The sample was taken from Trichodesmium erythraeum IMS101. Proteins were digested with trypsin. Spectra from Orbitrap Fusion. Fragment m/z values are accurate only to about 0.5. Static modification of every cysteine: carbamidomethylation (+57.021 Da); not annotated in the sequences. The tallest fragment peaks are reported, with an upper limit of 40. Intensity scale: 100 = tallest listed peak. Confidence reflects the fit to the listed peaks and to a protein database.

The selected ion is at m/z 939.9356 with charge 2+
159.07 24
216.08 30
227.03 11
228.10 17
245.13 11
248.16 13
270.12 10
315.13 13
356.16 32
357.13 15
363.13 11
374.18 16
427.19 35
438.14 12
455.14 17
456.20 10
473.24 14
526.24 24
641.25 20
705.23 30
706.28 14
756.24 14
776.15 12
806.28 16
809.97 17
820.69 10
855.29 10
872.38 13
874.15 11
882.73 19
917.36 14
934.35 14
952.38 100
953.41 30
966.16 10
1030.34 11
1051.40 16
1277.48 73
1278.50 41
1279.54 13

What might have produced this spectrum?
SASQVEPEVPVDDYDTK (secure)

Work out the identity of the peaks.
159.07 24 b(2)
216.08 30 unknown
227.03 11 unknown
228.10 17 b(3)-18
245.13 11 unknown
248.16 13 y(2)
270.12 10 unknown
315.13 13 unknown
356.16 32 b(4)-18
357.13 15 unknown
363.13 11 y(3)
374.18 16 b(4)
427.19 35 unknown
438.14 12 unknown
455.14 17 b(5)-18
456.20 10 unknown
473.24 14 b(5)
526.24 24 y(4)
641.25 20 y(5)
705.23 30 unknown
706.28 14 unknown
756.24 14 y(6)
776.15 12 unknown
806.28 16 unknown
809.97 17 unknown
820.69 10 unknown
855.29 10 y(7)
872.38 13 unknown
874.15 11 unknown
882.73 19 unknown
917.36 14 unknown
934.35 14 y(8)-18
952.38 100 y(8)
953.41 30 y(8) isotope
966.16 10 unknown
1030.34 11 unknown
1051.40 16 y(9)
1277.48 73 y(11)
1278.50 41 y(11) isotope
1279.54 13 unknown

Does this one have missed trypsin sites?
Missed sites: 0.